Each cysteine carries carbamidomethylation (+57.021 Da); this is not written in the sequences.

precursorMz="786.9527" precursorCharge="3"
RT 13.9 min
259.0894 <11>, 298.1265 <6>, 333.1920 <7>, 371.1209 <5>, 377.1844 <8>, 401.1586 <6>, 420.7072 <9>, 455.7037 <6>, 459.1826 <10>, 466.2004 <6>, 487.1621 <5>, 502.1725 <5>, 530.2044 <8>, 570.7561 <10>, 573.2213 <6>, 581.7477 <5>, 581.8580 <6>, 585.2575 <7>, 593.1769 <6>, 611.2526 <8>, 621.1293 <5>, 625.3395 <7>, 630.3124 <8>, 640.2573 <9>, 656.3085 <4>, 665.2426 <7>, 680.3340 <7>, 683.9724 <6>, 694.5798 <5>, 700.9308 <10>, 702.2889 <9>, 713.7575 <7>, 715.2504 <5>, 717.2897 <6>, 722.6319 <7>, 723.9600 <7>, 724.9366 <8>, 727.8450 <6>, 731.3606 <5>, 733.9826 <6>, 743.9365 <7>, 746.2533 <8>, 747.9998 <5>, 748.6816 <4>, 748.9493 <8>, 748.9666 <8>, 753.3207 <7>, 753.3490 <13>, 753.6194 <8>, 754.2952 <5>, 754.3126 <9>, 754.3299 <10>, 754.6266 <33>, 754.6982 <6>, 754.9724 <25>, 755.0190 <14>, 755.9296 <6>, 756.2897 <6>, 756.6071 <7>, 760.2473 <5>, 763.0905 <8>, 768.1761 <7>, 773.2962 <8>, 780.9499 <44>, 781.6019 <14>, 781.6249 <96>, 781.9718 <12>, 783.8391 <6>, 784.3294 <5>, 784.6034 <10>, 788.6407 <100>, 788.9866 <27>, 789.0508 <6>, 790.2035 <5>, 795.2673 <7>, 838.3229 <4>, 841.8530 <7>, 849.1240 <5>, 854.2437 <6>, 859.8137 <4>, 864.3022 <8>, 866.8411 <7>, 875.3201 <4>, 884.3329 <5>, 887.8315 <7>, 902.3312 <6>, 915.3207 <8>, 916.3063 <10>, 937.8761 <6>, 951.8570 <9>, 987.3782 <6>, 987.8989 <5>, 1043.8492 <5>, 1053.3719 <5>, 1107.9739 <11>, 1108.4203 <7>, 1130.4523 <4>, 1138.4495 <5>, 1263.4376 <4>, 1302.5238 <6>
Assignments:
753.3490 → y6
377.1844 → y6++
420.7072 → y7++ +S
487.1621 → b3 +KY(ph)D
760.2473 → b10++
864.3022 → y13-NH3++
754.2952 → precursor-H3PO4+++
780.9499 → precursor-H2O+++
Candidates, best first:
- KY(ph)DKCCPDY(ph)ESFCAEVK	0.35
- KYDKCCPDY(ph)ES(ph)FCAEVK	0.15
- KY(ph)DKCCPDYES(ph)FCAEVK	0.10
- something else	0.40
These differ only in where the modification sits.
Observed mass: 2357.836 Da

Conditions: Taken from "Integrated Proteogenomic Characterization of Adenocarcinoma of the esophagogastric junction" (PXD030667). The material is from Homo sapiens. Protease: trypsin. Which instrument? autoflex.